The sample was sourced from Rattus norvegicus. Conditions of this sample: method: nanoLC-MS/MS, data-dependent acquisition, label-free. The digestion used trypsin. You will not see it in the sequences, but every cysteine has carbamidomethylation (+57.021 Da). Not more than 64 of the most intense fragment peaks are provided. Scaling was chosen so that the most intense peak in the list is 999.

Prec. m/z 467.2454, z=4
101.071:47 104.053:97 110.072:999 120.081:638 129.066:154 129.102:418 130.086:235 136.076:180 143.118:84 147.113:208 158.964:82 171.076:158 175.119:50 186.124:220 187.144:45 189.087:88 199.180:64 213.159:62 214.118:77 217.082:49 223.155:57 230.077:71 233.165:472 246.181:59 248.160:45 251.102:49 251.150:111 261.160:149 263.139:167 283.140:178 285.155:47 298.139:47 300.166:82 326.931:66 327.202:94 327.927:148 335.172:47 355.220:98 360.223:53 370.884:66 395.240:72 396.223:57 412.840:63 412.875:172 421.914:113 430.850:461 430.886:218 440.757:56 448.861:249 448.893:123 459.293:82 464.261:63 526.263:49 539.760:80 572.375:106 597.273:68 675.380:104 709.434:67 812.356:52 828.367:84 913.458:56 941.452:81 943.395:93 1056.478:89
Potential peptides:
- TDYDRYVMIHLVNVK	confident
Modifications: none; Chemical formula: C84H132N22O24S; Monoisotopic mass: 1864.9506 Da; Mass error: +1.0 ppm; Share of listed intensity explained: 33%; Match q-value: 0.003; Protein match: RCG31930 (Mup4, A0A8I6A4R9); Protein positions: 114-128; Taxon: Rattus norvegicus; Neutral mass: 1864.952 Da; Order not fixed by the main ion series: T1-D2, Y3-I9
Labelled peaks: imm(M) (104.053), imm(H) (110.072), y1-H2O (129.102), y1-NH3 (130.086), imm(Y) (136.076), y1 (147.113), a2 (189.087), b2 (217.082), y2 (246.181), int. LVN (327.202), y6^2 (355.220), y3 (360.223), y4 (459.293), int. HLVN (464.261), y5 (572.375), y6 (709.434)